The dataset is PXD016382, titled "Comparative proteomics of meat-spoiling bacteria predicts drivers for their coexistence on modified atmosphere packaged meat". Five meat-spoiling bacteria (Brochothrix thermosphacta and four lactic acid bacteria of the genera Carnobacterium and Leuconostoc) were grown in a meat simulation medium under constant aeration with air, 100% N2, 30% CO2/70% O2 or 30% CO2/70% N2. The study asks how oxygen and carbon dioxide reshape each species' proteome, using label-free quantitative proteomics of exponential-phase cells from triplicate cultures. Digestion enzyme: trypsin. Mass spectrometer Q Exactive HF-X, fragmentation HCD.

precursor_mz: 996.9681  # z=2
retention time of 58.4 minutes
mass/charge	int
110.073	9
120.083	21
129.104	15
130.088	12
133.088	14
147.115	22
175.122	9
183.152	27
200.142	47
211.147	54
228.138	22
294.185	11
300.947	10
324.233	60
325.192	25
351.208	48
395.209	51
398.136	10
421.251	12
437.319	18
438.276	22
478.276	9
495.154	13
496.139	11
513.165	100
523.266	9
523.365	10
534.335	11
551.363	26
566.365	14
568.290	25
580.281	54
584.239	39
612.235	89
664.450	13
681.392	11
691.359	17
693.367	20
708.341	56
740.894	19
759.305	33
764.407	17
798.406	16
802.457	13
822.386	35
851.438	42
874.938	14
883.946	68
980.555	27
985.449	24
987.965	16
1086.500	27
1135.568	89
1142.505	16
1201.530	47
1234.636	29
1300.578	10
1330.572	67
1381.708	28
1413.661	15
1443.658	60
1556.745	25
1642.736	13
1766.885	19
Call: [Glu->pyro-Glu]-ENGDDVFVHFSAIGGDGFK
Assignment confidence: favoured, 70%
Lower-ranked matches: something unlisted (outside chance, 30%)
Measured neutral mass: 1991.922 Da
Interpreted peaks: 147.12 -> y_1, 294.19 -> y_2, 351.21 -> y_3, 580.28 -> y_6, 693.37 -> y_7, 764.41 -> y_8, 851.44 -> y_9, 1135.57 -> y_11, 568.29 -> y_11(2+), 1234.64 -> y_12, 1381.71 -> y_13, 691.36 -> y_13(2+), 740.89 -> y_14(2+), 798.41 -> y_15(2+), 398.14 -> b_4, 513.17 -> b_5, 612.24 -> b_6, 759.31 -> b_7, 1142.51 -> b_10, 1300.58 -> b_12, 1413.66 -> b_13, 1642.74 -> b_16, 129.10 -> y_1-H2O, 130.09 -> y_1-NH3, 495.15 -> b_5-H2O, 496.14 -> b_5-NH3, 584.24 -> a_6, 987.97 -> p-H2O(2+), 228.14 -> int. IGG, 110.07 -> immonium H, 120.08 -> immonium F